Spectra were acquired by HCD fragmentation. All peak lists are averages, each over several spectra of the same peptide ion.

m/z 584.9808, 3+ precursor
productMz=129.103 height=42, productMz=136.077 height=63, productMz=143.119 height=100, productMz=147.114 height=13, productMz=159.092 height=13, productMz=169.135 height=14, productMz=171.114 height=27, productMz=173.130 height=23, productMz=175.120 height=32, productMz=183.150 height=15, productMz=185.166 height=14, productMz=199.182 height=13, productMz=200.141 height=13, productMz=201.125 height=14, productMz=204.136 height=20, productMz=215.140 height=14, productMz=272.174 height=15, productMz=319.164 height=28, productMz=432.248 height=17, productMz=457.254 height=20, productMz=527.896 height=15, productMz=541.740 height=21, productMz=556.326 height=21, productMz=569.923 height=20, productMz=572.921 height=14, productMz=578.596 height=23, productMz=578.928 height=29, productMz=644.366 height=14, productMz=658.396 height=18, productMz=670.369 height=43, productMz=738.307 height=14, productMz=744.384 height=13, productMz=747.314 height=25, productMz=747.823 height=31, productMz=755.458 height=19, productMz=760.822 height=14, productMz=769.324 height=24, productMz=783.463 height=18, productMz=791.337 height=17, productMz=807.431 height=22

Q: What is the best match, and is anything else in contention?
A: VRSNVNLYDFLLN[Deamidated]GK
Confidence: 99%

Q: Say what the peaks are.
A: 129.103 [y_1-H2O], 136.077 [imm(Y)], 147.114 [y_1], 204.136 [y_2], 319.164 [y_3], 432.248 [y_4], 457.254 [b_4], 556.326 [b_5], 670.369 [b_6], 807.431 [y_7]